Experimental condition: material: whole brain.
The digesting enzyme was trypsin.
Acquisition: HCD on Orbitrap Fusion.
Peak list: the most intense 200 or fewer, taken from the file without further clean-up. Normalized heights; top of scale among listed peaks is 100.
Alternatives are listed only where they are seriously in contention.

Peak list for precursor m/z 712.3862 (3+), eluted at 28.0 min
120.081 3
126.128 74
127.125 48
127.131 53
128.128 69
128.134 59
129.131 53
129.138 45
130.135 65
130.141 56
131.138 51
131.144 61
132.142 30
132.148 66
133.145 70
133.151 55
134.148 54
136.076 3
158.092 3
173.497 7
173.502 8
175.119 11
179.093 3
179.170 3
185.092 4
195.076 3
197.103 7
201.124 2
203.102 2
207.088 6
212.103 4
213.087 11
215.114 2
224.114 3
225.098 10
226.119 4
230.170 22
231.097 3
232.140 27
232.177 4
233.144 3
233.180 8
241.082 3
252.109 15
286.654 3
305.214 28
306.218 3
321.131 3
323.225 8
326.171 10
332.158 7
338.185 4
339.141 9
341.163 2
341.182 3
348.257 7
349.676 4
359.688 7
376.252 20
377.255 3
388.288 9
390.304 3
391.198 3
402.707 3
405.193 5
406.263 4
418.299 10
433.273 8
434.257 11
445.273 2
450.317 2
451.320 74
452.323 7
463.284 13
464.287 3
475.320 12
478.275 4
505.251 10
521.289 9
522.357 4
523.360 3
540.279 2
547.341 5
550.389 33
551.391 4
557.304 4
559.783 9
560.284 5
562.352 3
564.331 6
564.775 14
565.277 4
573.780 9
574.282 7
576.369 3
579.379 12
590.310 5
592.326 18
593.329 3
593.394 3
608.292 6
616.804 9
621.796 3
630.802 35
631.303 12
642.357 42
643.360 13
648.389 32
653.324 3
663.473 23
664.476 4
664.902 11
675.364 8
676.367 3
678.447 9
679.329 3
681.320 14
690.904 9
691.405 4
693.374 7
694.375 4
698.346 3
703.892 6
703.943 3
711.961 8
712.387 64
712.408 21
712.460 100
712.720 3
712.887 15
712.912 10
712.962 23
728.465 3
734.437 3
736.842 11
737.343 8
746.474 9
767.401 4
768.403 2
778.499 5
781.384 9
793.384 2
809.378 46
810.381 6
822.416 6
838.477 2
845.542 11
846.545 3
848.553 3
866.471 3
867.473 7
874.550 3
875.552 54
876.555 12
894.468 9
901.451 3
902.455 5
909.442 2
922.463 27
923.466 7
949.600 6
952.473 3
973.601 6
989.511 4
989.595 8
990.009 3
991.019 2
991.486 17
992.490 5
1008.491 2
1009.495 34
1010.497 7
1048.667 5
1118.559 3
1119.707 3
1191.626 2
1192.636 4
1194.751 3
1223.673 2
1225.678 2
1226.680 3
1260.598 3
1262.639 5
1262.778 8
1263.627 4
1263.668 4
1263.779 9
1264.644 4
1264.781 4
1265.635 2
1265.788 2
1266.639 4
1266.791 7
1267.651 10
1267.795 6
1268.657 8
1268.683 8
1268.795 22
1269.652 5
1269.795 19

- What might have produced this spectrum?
  [TMTpro]-ESC[Carbamidomethyl]QISHNPDIVK[TMTpro]
Confidence in the match: 0.99

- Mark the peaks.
  451.32: y1+, 550.39: y2+, 663.47: y3+, 778.50: y4+, 875.55: y5+, 989.60: y6+, 434.26: b1+, 521.29: b2+, 681.32: b3+, 809.38: b4+, 922.46: b5+, 1009.50: b6+, 573.78: b7++, 1260.60: b8+, 630.80: b8++, 679.33: b9++, 736.84: b10++, 793.38: b11++, 991.49: b6-H2O+, 564.78: b7-H2O++, 621.80: b8-H2O++, 406.26: a1+, 653.32: a3+, 781.38: a4+, 894.47: a5+, 712.39: precursor+++, 321.13: internal-SHN-H2O, 326.17: internal-PDI, 338.19: internal-ISH, 339.14: internal-SHN, 305.21: intact tag, 126.13: reporter ion, 127.13: reporter ion, 127.13: reporter ion, 128.13: reporter ion, 128.13: reporter ion, 129.13: reporter ion, 129.14: reporter ion, 130.14: reporter ion, 130.14: reporter ion, 131.14: reporter ion, 131.14: reporter ion, 132.14: reporter ion, 132.15: reporter ion, 133.15: reporter ion, 133.15: reporter ion, 134.15: reporter ion, 306.22: intact tag M+1, 452.32: y1+ M+1, 551.39: y2+ M+1, 565.28: b7-H2O++ M+1, 574.28: b7++ M+1, 631.30: b8++ M+1, 664.48: y3+ M+1, 712.72: precursor+++ M+1, 737.34: b10++ M+1, 810.38: b4+ M+1, 876.56: y5+ M+1, 923.47: b5+ M+1, 992.49: b6-H2O+ M+1, 1010.50: b6+ M+1

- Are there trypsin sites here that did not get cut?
  Missed sites: 0.

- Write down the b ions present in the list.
  b1, b2, b3, b4, b5, b6, b7, b8, b9, b10 and b11.

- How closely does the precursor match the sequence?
  The theoretical value, m/z 712.3852, yields a relative error of +1.4 ppm.

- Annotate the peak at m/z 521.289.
  m/z 521.289 is identified as b2+, representing the first 2 residues (ES), charge 1+.